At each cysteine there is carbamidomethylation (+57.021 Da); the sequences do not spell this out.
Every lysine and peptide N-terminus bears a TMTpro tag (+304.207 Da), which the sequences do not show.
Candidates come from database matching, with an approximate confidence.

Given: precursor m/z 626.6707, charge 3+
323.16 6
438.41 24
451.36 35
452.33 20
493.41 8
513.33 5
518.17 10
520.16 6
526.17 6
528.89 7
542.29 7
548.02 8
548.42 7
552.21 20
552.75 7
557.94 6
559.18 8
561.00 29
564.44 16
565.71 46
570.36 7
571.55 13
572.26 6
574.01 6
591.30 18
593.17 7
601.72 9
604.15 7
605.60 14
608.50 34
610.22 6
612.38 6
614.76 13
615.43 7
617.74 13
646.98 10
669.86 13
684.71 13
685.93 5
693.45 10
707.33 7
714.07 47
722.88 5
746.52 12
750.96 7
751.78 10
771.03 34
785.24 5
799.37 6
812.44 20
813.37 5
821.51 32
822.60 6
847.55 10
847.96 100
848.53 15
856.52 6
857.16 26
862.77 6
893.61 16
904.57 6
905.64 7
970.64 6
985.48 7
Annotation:
451.36 y4
693.45 y6 +NQ
985.48 y8 +YE
746.52 b4
893.61 b5 +F
528.89 b6 2+ +Y
771.03 b10 2+
821.51 b11 2+ +T
857.16 b12 2+ +A
847.96 b12-H2O 2+
Top candidate: LNITFYENQITAF (85%); alternatively something unlisted (15%)
Mods: only the fixed ones; Precursor mass error: +0.4 ppm; Intensity explained: 31%; Backbone bonds with an ion: 8 of 12; Protein match: Retinal-specific phospholipid-transporting ATPase ABCA4 (Abca4, O35600); Protein positions: 949-961; Taxon: Mus musculus; Stretches of unproven order: L1-T4, N8-Q9

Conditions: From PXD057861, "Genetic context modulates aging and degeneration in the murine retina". Organism: Mus musculus. Experimental condition: material: retina; mixed conditions: nine mouse strains at 4, 12 and 18 months, both sexes, plus pooled carrier channel. Peptides were generated by digestion with trypsin. The instrument in this experiment was Orbitrap Eclipse; ions were fragmented by CID. Fragment masses are of low resolution, good to about 0.5 m/z.